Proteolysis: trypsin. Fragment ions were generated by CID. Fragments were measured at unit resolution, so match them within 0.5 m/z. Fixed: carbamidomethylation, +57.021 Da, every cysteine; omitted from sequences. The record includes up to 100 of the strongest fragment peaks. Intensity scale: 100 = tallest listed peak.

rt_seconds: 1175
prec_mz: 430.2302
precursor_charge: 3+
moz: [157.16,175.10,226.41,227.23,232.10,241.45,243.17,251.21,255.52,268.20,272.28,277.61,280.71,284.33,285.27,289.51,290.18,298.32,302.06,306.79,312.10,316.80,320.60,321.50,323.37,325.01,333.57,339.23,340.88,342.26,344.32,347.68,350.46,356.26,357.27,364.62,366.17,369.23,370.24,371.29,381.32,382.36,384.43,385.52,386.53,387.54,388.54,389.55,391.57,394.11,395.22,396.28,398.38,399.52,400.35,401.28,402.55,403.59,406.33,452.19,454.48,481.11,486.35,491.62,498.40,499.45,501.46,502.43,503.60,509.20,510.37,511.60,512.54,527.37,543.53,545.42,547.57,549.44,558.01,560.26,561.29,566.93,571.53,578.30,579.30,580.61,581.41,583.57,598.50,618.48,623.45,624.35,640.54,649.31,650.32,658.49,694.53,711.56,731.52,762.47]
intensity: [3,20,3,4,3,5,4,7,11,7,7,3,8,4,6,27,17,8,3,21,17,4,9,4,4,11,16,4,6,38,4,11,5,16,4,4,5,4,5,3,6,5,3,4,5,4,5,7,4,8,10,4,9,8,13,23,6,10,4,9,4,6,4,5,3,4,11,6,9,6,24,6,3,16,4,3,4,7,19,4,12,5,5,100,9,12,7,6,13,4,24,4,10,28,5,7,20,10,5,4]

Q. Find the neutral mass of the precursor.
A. Taking the proton mass 1.00728 off the m/z and then multiplying by 3 gives 1287.669 Da.

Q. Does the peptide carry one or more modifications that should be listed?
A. No, nothing to report.

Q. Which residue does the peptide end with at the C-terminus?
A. Arginine, i.e. R.

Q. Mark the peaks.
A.
  175.10 y1
  290.18 y2
  578.30 y4
  649.31 y5
  762.47 y6
  285.27 b2
  398.38 b3
  527.37 b4
  640.54 b5
  711.56 b6
  356.26 b6^2
  558.01 b9^2
  560.26 y4-18
  561.29 y4-17
  510.37 b4-17
  579.30 y4+i
  650.32 y5+i

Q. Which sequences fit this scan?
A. KRLELACQDR
Assignment confidence: 99%

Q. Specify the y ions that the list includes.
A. y1, y2, y4, y5 and y6.

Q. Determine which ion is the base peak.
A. The signal at m/z 578.30 corresponds to y4, namely the last 4 residues (CQDR), charge 1+.